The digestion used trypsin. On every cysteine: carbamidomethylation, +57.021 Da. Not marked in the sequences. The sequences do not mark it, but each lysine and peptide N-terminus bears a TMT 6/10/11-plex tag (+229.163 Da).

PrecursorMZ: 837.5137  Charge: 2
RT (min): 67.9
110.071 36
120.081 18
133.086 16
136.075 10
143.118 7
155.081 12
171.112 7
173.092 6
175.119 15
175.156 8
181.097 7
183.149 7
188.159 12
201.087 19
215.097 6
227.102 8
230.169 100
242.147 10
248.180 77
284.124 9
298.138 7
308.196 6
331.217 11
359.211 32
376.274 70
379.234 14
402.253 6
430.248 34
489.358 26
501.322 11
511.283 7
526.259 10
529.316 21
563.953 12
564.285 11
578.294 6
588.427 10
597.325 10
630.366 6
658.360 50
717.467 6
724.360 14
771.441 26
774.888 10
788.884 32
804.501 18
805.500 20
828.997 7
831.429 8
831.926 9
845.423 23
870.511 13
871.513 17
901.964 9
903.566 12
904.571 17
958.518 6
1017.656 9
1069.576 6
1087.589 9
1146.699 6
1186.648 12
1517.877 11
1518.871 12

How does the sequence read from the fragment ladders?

The precursor appears at m/z 837.5137 with charge 2+; its neutral mass is 1673.013 Da.

y series | from C-terminus | start H2O + H+ (19.018):
y1 376.274: +357.256 = K(+229.16)
y2 489.358: +113.084 = L/I
y3 588.427: +99.069 = V
y4 717.467: +129.040 = E
y5 804.501: +87.034 = S
y6 903.566: +99.065 = V
From the last y ion up to MH+: 770.45 = a gap (residues unknown)

b ladder (N-terminus first), start = proton (1.007):
b1 359.211: +358.204 = E with the terminal +229.16
b2 430.248: +71.037 = A
b3 529.316: +99.068 = V
b4 658.360: +129.044 = E
b5 771.441: +113.081 = L/I
b6 870.511: +99.070 = V

Match = EAVEIVSEVLK, mass (calc.) = 1673.002 Da. The masses do not tell L from I, so that choice is not read from the ladders.

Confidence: 0.90
Peaks accounted for: 376.274 -> y(1) +K; 489.358 -> y(2) +L; 588.427 -> y(3) +V; 717.467 -> y(4) +E; 804.501 -> y(5) +S; 903.566 -> y(6) +V; 359.211 -> b(1) +E; 430.248 -> b(2) +A; 529.316 -> b(3) +V; 658.360 -> b(4) +E; 771.441 -> b(5) +I; 870.511 -> b(6) +V; 331.217 -> a(1); 402.253 -> a(2); 501.322 -> a(3); 630.366 -> a(4); 828.997 -> p-NH3^2; 230.169 -> intact tag